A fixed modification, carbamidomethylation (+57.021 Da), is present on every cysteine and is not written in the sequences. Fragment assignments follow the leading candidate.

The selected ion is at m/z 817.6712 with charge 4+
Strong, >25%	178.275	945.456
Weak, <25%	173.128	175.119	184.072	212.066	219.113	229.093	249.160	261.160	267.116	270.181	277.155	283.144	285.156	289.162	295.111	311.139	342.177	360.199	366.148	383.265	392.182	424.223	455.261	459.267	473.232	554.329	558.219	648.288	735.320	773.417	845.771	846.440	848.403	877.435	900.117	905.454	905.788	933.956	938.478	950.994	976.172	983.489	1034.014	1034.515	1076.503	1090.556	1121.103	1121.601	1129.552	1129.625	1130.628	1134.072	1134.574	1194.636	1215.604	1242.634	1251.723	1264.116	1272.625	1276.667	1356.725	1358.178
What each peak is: 1134.57 y19^2+ 13C, 1034.52 y17^2+ 13C, 229.09 b2, 342.18 b3, 1134.07 y19^2+, 1034.01 y17^2+, 1090.56 y18^2+, 1272.63 y21^2+, 905.79 y22^3+ 13C, 933.96 y15^2+, 1129.55 y9, 1215.60 y20^2+, 983.49 y16^2+, 1242.63 y10, 455.26 b4, 212.07 b2-NH3, 392.18 internal DIY, 938.48 y23^3+, 905.45 y22^3+, 383.27 internal LVK[Acetyl], 554.33 b5, 976.17 y24^3+, 1264.12 y21-NH3^2+
Proposed peptide: NNILVK[Acetyl]NYSLTVNMEHLIGYNEDIYKK
Reliability: 0.90
Lower-ranked matches: none
Mods: acetylation on K6
Monoisotopic mass: 3266.6645 Da
Precursor error: -2.7 ppm
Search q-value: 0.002
Source protein: Minichromosome maintenance protein 5 (MCM5, P29496)
Protein positions: 52-78
Measured neutral mass: 3266.656 Da

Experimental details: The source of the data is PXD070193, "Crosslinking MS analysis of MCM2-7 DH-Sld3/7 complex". Material from Saccharomyces cerevisiae was analysed. Sample details: run type: fraction series; material: purified MCM2-7 double hexamer-Sld3/Sld7 protein complex; treatment: BS3 crosslinking; dose: 5 mM BS3; extract: tryptic peptides, size exclusion enriched crosslinked peptides; fraction: SEC fraction 8. The digestion used trypsin. Data were collected on Orbitrap Fusion Lumos.